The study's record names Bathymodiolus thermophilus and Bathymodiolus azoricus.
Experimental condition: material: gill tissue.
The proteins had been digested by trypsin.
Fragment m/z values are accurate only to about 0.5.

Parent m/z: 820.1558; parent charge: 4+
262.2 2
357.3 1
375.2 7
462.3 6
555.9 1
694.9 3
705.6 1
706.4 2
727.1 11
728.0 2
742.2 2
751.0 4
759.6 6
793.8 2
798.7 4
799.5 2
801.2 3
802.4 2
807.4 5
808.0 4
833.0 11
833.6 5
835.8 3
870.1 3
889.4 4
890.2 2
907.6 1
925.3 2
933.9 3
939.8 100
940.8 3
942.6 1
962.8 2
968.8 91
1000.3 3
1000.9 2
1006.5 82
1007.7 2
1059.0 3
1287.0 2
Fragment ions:
262.2 b2
375.2 b3
462.3 b4
706.4 y6
727.1 y12 2+ or y19 3+
751.0 b14 2+
759.6 y20 3+
798.7 b15-H2O 2+
807.4 b15 2+
833.0 y14 2+
939.8 y25 3+
968.8 y17 2+ or y26 3+
1006.5 y27 3+
1287.0 b23 2+
Best candidate: NFLSPITTKPWGSAIPDFRNEAEPSAEM(ox)R, 0.99
Modifications: oxidation on M28
Molecular formula: C145H221N39O46S
Precursor mass error: +2.1 ppm
Backbone bonds with an ion: 7 of 28
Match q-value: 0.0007
Neutral mass: 3276.594 Da